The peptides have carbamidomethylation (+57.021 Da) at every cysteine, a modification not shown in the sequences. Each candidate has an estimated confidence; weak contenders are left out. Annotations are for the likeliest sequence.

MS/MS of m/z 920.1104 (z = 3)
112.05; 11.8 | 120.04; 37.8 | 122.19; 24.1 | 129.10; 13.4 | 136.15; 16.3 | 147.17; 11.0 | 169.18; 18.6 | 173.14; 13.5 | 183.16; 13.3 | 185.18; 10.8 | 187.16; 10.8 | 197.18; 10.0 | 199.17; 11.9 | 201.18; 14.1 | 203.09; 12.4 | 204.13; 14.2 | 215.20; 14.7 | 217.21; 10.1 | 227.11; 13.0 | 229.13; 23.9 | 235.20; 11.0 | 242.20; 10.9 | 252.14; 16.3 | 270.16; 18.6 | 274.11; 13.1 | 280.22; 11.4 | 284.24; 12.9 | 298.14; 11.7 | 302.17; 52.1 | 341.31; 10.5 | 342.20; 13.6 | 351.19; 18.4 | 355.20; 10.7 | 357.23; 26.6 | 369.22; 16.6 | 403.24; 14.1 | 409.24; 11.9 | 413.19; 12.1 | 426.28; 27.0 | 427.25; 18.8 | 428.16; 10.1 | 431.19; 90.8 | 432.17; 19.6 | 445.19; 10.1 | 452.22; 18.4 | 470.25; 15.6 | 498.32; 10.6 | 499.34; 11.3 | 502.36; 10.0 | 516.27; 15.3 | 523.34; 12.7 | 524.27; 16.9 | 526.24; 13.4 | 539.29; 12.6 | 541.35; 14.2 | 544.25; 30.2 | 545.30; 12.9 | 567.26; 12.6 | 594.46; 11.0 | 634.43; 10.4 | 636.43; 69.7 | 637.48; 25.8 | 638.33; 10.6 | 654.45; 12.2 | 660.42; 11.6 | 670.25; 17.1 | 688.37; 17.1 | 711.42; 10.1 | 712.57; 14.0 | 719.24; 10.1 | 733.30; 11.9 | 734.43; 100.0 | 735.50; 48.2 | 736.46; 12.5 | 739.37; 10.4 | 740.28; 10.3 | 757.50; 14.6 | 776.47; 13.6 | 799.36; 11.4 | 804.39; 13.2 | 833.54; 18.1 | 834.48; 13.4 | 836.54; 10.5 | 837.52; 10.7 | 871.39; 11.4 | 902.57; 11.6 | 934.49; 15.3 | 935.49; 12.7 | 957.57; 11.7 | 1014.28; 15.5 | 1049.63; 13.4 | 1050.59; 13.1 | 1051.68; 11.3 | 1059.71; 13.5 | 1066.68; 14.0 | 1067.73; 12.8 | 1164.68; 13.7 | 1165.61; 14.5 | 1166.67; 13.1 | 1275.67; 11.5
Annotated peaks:
ion	m/z
y1+	147.17
y3+	357.23
y4+	524.27
y6+	734.43
y7+	833.54
y8+	934.49
y9+	1049.63
y19++	1059.71
b2+	203.09
b3+	302.17
b4+	431.19
b5+	544.25
b14++	733.30
y1-H2O+	129.10
y2-H2O+	242.20
y4-H3PO4+	426.28
y5-H3PO4+	539.29
y6-H3PO4+	636.43
y8-H3PO4+	836.54
b4-H2O+	413.19
b5-H2O+	526.24
a4+	403.24
y21++ or y10+	1164.68
imm F	120.04
b4+ isotope	432.17
b5+ isotope	545.30
y6+ isotope	735.50
Match: SDVEIPATVTAFSFEDDTVPLS(+79.97)PLK
Certainty: confident
Molecular formula: C121H189N26O45P
Mass error: +2.0 ppm
Share of listed intensity explained: 43%
Taxon: Homo sapiens
Observed mass: 2757.309 Da

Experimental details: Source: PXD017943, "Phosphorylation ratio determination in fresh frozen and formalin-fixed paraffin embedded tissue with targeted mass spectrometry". Sample source (organism): Homo sapiens. Recorded for this sample: material: formalin-fixed paraffin-embedded brain tissue; clinical group: normal brain. Measured on Orbitrap Fusion Lumos. Fragment m/z values are accurate only to about 0.5.